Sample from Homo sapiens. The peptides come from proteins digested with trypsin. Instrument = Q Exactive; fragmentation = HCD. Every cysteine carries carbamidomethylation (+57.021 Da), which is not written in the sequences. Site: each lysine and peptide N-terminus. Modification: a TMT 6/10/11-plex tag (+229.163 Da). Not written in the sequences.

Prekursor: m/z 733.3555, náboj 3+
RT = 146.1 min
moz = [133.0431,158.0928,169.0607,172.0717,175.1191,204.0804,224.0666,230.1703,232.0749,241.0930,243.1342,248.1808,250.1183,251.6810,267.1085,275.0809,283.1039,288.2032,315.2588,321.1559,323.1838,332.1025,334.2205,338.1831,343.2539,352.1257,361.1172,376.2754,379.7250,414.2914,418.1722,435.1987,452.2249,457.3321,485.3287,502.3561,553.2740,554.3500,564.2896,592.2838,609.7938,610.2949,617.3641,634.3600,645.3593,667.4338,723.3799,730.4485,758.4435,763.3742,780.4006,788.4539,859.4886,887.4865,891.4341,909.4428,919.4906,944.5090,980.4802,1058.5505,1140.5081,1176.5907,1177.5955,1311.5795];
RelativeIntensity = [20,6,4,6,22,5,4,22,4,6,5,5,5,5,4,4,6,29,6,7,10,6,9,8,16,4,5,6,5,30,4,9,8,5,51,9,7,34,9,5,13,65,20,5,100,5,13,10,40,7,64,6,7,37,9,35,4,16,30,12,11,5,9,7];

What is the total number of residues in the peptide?
Peptide length = 18 residues.

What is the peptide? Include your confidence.
LAACLEGNCAEGLGTNYR 99%

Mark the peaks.
133.04 [C(cam) immonium]; 158.09 [y1-NH3]; 172.07 [int(GN)]; 175.12 [y1]; 204.08 [int(AC-CO)]; 230.17 [whole tag]; 232.07 [int(AC)]; 243.13 [int(LE)]; 275.08 [int(NC)]; 315.26 [a1]; 321.16 [y2-NH3]; 332.10 [int(GNC)]; 338.18 [y2]; 343.25 [b1]; 361.12 [int(CAE)]; 414.29 [b2]; 435.20 [y3-NH3]; 452.22 [y3]; 457.33 [a3]; 485.33 [b3]; 553.27 [y4]; 592.28 [y5-H2O]; 610.29 [y5]; 617.36 [a4]; 645.36 [b4]; 723.38 [y6]; 730.45 [a5]; 758.44 [b5]; 763.37 [y7-NH3]; 780.40 [y7]; 859.49 [a6]; 887.49 [b6]; 891.43 [y8-H2O]; 909.44 [y8]; 944.51 [b7]; 980.48 [y9]; 1058.55 [b8]; 1140.51 [y10]; 1311.58 [y12]

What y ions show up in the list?
y1, y2, y3, y4, y5, y6, y7, y8, y9, y10 and y12.

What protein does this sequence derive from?
Prothrombin (F2, P00734), residues 100 to 117.

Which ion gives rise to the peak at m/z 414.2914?
The signal at m/z 414.2914 corresponds to b2, namely the first 2 residues (LA), charge 1+.

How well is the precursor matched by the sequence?
Since the calculated m/z is 733.3559, the error works out to -0.5 ppm.